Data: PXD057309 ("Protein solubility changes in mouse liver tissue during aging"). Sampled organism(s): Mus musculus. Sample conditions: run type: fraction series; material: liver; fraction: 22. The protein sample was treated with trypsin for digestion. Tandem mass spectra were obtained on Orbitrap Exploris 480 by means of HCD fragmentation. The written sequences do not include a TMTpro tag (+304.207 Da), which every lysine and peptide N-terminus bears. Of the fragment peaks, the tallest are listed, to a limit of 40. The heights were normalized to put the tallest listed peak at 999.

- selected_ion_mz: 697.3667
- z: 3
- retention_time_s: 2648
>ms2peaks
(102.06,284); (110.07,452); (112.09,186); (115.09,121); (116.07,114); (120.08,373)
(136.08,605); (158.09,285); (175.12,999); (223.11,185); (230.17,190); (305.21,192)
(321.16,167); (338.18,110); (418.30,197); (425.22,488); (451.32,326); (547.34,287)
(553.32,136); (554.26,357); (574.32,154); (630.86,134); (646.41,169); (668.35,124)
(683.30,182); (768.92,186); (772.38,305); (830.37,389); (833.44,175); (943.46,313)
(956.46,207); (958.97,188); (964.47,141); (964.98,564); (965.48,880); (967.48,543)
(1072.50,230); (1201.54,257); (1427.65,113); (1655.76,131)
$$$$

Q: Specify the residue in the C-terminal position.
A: R, arginine.

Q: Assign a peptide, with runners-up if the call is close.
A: IEVSREEIFEESYR
Match confidence: very high, 99%

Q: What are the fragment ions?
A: {"y1": 175.12, "y2": 338.18, "y3": 425.22, "y4": 554.26, "y5": 683.30, "y6": 830.37, "y7": 943.46, "y8": 1072.50, "y9": 1201.54, "y12++": 772.38, "b1": 418.30, "b2": 547.34, "b3": 646.41, "b7++": 574.32, "b8++": 630.86, "b10++": 768.92, "b11++": 833.44, "y1-NH3": 158.09, "y2-NH3": 321.16, "y11-NH3": 1427.65, "y13-NH3": 1655.76, "immonium E": 102.06, "immonium R-NH3": 112.09, "immonium F": 120.08, "immonium Y": 136.08, "cleaved tag": 305.21}

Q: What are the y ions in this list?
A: y1, y2, y3, y4, y5, y6, y7, y8, y9 and y12.

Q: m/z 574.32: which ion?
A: m/z 574.32 is due to b7++, that is, the first 7 residues (IEVSREE), charge 2+.

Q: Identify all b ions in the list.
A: b1, b2, b3, b7, b8, b10 and b11.

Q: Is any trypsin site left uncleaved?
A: The missed-cleavage count is 1, with no cut after R5.